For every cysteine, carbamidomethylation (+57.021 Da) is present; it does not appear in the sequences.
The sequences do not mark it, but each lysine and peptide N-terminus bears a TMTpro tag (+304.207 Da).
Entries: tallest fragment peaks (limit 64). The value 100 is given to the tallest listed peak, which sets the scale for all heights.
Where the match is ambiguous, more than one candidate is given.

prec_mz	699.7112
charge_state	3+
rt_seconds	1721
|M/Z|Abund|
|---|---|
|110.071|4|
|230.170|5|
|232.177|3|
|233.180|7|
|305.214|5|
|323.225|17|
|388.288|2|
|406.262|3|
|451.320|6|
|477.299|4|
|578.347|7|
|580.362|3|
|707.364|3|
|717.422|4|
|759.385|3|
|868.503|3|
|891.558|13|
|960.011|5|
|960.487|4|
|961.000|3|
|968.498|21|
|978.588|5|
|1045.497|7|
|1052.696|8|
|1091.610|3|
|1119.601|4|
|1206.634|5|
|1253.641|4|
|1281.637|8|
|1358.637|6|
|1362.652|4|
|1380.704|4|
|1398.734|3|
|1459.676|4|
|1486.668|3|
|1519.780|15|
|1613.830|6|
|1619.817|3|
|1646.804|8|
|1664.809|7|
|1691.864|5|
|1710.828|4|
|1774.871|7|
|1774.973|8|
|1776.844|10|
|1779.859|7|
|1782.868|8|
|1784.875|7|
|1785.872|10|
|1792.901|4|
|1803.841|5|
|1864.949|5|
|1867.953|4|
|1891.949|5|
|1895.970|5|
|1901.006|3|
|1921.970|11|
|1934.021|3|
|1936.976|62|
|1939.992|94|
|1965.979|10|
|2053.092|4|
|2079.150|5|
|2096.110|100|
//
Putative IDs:
- TATPQQAQEVHEK and a sodium ion in place of a proton (+21.982 Da), position not fixed by the fragments (confidence 0.40)
Measured neutral mass: 2096.112 Da
Interpreted peaks: 110.071 is immonium H, 305.214 is tag ion, 406.262 is b1, 451.320 is y1, 477.299 is b2, 578.347 is b3, 580.362 is y2, 717.422 is y3, 759.385 is b11++, 1253.641 is a9, 1281.637 is b9, 1380.704 is b10, 1519.780 is y10, 1646.804 is b12, 1691.864 is y12

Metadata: The origin of the sample is Rattus norvegicus. Proteins were proteolysed with trypsin. Spectrometer: Q Exactive HF.